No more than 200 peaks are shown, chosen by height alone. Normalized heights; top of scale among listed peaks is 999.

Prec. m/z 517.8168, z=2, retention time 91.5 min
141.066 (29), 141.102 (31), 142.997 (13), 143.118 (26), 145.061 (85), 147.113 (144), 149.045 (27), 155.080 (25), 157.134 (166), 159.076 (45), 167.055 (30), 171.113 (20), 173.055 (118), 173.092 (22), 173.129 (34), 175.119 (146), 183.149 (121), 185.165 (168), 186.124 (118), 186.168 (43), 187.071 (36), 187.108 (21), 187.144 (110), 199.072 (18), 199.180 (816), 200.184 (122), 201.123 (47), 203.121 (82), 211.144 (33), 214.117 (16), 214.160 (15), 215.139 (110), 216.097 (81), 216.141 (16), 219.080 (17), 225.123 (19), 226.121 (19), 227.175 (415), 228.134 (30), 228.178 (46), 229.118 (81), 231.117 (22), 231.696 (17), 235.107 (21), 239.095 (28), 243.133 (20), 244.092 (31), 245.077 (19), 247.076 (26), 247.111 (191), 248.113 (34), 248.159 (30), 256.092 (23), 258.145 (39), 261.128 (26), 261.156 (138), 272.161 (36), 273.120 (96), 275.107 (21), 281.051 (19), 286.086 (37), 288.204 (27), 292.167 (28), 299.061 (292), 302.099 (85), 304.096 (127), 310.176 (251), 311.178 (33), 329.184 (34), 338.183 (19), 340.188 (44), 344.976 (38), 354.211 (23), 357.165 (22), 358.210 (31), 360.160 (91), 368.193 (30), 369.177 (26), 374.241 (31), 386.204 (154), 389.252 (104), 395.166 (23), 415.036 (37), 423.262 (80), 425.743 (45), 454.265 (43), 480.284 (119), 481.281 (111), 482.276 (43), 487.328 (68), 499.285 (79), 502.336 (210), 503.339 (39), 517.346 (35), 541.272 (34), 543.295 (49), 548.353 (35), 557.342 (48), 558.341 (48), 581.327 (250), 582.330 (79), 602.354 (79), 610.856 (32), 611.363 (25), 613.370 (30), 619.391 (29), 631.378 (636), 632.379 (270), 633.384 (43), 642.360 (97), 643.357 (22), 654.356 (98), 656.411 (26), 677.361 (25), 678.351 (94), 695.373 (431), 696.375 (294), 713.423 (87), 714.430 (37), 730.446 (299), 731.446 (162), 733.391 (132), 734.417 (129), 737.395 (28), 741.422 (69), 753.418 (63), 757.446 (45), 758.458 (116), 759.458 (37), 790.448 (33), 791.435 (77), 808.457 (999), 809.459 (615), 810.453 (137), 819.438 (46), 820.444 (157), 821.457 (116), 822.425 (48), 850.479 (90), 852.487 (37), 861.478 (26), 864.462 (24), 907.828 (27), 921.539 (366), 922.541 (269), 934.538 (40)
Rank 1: ILLNTGLYK (0.70) or ILINTGLYK (0.25)
Leucine and isoleucine cannot be told apart here.
Neutral mass: 1033.619 Da
Peak annotations for the first candidate:
mz,ion
147.113,y1
199.180,a2
200.184,a2 isotope
227.175,b2
228.178,b2 isotope
272.161,int(TGL)
273.120,int(NTG)
292.167,y2-H2O
310.176,y2
311.178,y2 isotope
329.184,int(LNT)
386.204,int(LNTG)
423.262,y3
480.284,y4
581.327,y5
582.330,y5 isotope
677.361,y6-H2O
678.351,y6-NH3
695.373,y6
696.375,y6 isotope
790.448,y7-H2O
791.435,y7-NH3
808.457,y7
809.459,y7 isotope
921.539,y8
922.541,y8 isotope

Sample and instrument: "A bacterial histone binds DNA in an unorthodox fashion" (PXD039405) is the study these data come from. Conditions of this sample: organism: Bdellovibrio bacteriovorus; material: cells; extract: whole cell extract; method: Q Exactive, HCD, 120 min gradient. For digestion, trypsin was used. Fragmented by HCD.